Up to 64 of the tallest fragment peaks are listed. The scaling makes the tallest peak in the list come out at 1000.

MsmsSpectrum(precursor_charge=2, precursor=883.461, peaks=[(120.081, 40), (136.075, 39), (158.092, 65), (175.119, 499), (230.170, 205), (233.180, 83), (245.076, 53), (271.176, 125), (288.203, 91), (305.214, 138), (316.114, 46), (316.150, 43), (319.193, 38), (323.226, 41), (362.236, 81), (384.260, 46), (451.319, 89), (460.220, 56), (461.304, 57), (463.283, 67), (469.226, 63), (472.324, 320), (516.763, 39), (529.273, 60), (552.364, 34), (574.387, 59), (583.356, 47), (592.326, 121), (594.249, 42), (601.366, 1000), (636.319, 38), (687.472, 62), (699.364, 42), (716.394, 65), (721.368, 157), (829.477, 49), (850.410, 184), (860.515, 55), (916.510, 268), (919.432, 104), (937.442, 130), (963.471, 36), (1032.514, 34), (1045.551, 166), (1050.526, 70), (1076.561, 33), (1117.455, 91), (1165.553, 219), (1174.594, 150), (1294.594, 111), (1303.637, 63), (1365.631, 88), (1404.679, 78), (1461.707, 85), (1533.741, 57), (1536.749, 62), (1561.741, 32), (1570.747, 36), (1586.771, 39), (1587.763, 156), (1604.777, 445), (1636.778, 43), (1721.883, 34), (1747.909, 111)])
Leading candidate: [TMTpro]-GTEEESLDEALLR - 0.99
Molecular formula: C68[13C]7H125N17[15N]2O29; Intensity explained: 67%; Bond coverage: 12 of 12; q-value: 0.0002; Observed mass: 1764.907 Da; Order taken from the database: none
Matched peaks: y1 +R at 175.12, y2 +L at 288.20, y4 +AL at 472.32, y5 +E at 601.37, y6 +D at 716.39, y7 +L at 829.48, y8 +S at 916.51, y9 +E at 1045.55, y10 +E at 1174.59, y11 +E at 1303.64, y12 +T at 1404.68, b1 +[TMTpro]-G at 362.24, b2 +T at 463.28, b3 +E at 592.33, b4 +E at 721.37, b5 +E at 850.41, b6 +S at 937.44, b7 +L at 1050.53, b8 +D at 1165.55, b9 +E at 1294.59, b10 +A at 1365.63, y1-NH3 at 158.09, y2-NH3 at 271.18, y3-NH3 at 384.26, y5-H2O at 583.36, y6-NH3 at 699.36, b6-H2O at 919.43, b7-H2O at 1032.51, internal-DE at 245.08, internal-DEA at 316.11, internal-SLD at 316.15, tag ion at 305.21

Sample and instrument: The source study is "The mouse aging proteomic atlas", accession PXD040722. The sample material stems from Mus musculus. Experimental condition: strain: C57BL/6J; genotype: wild type; mixed in run: ages 6, 15, 24 and 30 months. The peptides come from proteins digested with trypsin. Source instrument: Orbitrap Fusion Lumos.